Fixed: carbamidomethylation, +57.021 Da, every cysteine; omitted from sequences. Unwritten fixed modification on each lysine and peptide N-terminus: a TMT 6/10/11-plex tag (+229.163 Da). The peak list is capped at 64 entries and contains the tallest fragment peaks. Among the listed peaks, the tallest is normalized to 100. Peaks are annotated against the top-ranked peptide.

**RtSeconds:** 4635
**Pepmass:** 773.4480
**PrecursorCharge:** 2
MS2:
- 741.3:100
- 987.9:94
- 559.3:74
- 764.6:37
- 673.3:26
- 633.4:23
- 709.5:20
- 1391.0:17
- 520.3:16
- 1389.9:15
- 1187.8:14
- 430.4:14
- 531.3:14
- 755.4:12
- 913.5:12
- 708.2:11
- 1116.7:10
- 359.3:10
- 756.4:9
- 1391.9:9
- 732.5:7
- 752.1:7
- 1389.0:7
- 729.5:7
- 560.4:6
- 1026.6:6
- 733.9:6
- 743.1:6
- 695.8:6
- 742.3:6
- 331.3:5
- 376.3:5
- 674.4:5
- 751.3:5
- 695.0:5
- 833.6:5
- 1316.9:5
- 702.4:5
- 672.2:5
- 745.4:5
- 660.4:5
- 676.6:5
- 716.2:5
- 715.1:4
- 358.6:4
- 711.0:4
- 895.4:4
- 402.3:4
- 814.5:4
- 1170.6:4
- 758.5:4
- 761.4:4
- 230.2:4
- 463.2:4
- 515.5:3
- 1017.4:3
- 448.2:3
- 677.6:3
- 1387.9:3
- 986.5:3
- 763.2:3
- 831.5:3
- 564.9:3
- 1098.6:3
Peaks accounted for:
376.3  y1 +K
463.2  y2 +S
520.3  y3 +G
633.4  y4 +L
732.5  y5 +V
833.6  y6 +T
987.9  y8 +PG
1116.7  y9 +E
1187.8  y10 +A
359.3  b1 +E
430.4  b2 +A
559.3  b3 +E
814.5  b6 +PGT
913.5  b7 +V
1026.6  b8 +L
1098.6  y9-H2O
895.4  b7-H2O
331.3  a1
402.3  a2
531.3  a3
764.6  p-H2O 2+
560.4  b3 iso1
Matches: {"EAEPGTVLGSK": "confident"}
Modified residues: only the fixed ones; Chemical formula: C62[13C]8H118N14[15N]2O22; Calculated monoisotopic mass: 1544.8816 Da; Precursor mass error: -0.1 ppm; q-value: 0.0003; Organism: Paratrimastix pyriformis; Observed mass: 1544.881 Da; Order taken from the database: P4-G5

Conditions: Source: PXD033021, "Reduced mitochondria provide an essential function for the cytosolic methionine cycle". The sample under study is from Paratrimastix pyriformis. Conditions of this sample: material: cells; tmt channels: differential centrifugation subcellular fractions (LOPIT). Enzymatic digestion was performed using trypsin. Peptides were fragmented with CID and the spectra were recorded on Orbitrap Fusion. Fragments were measured at unit resolution, so match them within 0.5 m/z.